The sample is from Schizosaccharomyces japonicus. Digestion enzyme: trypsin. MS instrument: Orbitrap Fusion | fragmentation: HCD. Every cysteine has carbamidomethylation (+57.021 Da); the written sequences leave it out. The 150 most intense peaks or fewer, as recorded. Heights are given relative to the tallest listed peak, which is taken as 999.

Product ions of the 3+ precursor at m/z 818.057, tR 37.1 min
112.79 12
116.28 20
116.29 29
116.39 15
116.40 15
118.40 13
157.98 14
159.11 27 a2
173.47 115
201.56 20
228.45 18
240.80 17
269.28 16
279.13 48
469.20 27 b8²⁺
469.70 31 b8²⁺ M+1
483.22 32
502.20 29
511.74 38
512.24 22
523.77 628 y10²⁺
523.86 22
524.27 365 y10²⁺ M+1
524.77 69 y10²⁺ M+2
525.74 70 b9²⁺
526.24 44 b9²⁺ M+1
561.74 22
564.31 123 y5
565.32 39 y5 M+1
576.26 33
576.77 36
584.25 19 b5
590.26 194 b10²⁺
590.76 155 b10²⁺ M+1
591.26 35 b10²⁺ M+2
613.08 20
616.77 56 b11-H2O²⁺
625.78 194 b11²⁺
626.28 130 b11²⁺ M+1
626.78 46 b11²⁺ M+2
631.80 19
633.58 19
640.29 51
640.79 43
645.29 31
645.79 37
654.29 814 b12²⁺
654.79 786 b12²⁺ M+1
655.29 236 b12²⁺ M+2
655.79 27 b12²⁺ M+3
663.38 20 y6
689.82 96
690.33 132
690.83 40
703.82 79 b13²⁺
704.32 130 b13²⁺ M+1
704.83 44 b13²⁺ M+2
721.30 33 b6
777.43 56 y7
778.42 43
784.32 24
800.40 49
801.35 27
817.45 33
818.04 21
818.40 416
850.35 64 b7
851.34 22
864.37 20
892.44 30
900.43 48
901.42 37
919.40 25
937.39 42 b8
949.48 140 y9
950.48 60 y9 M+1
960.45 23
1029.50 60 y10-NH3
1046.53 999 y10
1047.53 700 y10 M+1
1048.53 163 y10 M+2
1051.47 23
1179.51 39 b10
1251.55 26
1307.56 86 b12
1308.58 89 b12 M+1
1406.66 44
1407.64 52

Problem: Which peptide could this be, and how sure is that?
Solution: SVEMHHESLEAGVPGDNVGFNVK 99%